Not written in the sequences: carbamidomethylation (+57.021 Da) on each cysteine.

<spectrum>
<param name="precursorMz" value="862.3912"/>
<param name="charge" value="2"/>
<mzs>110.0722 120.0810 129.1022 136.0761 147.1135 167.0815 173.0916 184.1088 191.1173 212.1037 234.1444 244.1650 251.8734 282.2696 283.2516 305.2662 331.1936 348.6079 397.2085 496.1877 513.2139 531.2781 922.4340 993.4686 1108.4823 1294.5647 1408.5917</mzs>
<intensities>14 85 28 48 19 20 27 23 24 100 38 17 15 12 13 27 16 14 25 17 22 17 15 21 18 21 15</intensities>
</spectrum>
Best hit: FAPNWDAGFTGYYSK (prob. 99%)
Mods: none
Formula: C83H106N18O23
Error: +0.0 ppm
Explained intensity: 68%
Backbone bonds with an ion: 8 of 14
Precursor neutral mass: 1722.768 Da
Peaks accounted for: 120.0810 imm. F, 129.1022 y1-H2O, 136.0761 imm. Y, 147.1135 y1, 184.1088 internal PN-CO, 191.1173 a2, 212.1037 internal PN, 234.1444 y2, 397.2085 y3, 922.4340 y8, 993.4686 y9, 1108.4823 y10, 1294.5647 y11, 1408.5917 y12

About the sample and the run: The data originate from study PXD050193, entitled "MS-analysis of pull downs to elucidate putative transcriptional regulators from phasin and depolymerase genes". Sample origin: Cupriavidus necator H16. The sample: strain: Re2058/pCB113 (derived from H16); material: promoter pull-down eluate from crude protein extract; medium: mineral salts medium with canola oil and urea; treatment: promoter DNA pull-down. Proteins were digested with trypsin. The mass spectrometer was Q Exactive HF. Peaks come from MaxQuant's processed lists, in which most multiply charged fragments are given as 1+.